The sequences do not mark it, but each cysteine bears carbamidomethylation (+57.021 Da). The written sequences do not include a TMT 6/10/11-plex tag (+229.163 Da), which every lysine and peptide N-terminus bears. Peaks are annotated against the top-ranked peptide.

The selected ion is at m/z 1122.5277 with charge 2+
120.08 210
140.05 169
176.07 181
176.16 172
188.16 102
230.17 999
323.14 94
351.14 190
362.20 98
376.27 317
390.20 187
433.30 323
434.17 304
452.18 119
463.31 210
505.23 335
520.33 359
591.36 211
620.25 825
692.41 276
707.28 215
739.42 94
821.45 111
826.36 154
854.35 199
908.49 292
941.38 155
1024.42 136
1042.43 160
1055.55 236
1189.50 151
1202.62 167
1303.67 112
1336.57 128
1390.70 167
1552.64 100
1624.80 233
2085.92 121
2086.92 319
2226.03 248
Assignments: cleaved tag (230.17) | b3 (620.25) | y3 (520.33) | b2 (505.23) | y2 (433.30) | y1 (376.27) | y7 (908.49) | y5 (692.41) | y8 (1055.55) | y13 (1624.80) | b4 (707.28) | y4 (591.36) | imm. F (120.08) | b5 (854.35) | b1 (390.20) | y9 (1202.62) | y11 (1390.70) | b7 (1042.43) | b6 (941.38) | a5 (826.36) | b8 (1189.50) | b7-H2O (1024.42) | b9 (1336.57) | y10 (1303.67) | y6 (821.45) | b11 (1552.64) | a1 (362.20)
Assignment: CDDSFSTFFSETASGK, 0.99
Mods: only the fixed ones
Molecular formula: C92[13C]8H148N20[15N]2O34S
Monoisotopic mass: 2243.0458 Da
Error: -2.2 ppm
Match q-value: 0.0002
Source protein: Tubulin alpha chain (NEMVEDRAFT_v1g200525, A7RQB6)
Observed mass: 2243.041 Da

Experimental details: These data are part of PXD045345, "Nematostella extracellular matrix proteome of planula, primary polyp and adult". Sample species: Nematostella vectensis. Conditions of this sample: material: decellularized mesoglea (extracellular matrix). The sample was digested using trypsin. Instrument used: Q Exactive.